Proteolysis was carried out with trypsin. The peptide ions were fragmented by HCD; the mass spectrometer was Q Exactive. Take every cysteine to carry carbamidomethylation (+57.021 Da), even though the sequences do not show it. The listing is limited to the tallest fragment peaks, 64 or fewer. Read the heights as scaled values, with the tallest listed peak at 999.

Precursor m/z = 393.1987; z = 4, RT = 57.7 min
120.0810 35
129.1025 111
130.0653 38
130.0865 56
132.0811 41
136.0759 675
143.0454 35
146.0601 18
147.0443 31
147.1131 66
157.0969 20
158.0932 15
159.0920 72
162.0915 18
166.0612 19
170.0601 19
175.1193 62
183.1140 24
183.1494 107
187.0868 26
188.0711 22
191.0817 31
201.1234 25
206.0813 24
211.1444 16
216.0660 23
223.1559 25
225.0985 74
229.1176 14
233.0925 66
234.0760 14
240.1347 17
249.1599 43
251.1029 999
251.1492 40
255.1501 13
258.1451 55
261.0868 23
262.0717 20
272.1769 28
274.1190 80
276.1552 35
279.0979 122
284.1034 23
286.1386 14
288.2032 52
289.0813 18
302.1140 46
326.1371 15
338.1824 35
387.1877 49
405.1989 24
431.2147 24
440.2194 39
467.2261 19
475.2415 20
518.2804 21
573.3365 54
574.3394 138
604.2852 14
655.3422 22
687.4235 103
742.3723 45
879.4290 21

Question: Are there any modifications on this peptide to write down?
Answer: Negative.

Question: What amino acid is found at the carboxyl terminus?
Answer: The residue is lysine (K).

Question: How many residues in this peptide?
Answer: A total of 12 residues.

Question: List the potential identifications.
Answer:
1. YLDWIHSHIEEK (high)

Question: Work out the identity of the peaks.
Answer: {"129.1025": "y1-H2O", "130.0865": "y1-NH3", "136.0759": "Y immonium", "147.1131": "y1", "159.0920": "W immonium", "249.1599": "a2", "258.1451": "y2-H2O", "276.1552": "y2", "338.1824": "internal IHS", "387.1877": "y3-H2O", "405.1989": "y3", "431.2147": "y7-H2O++", "440.2194": "y7++", "467.2261": "internal SHIE", "475.2415": "internal IHSH", "518.2804": "y4", "655.3422": "y5", "742.3723": "y6", "879.4290": "y7"}

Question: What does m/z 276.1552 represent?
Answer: At m/z 276.1552 the ion is y2, which denotes the last 2 residues (EK), charge 1+.

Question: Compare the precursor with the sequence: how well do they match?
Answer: The theoretical m/z is 393.1979, which gives an error of +2.1 ppm.

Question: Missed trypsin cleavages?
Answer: It has none.

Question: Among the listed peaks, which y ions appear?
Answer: y1, y2, y3, y4, y5, y6 and y7.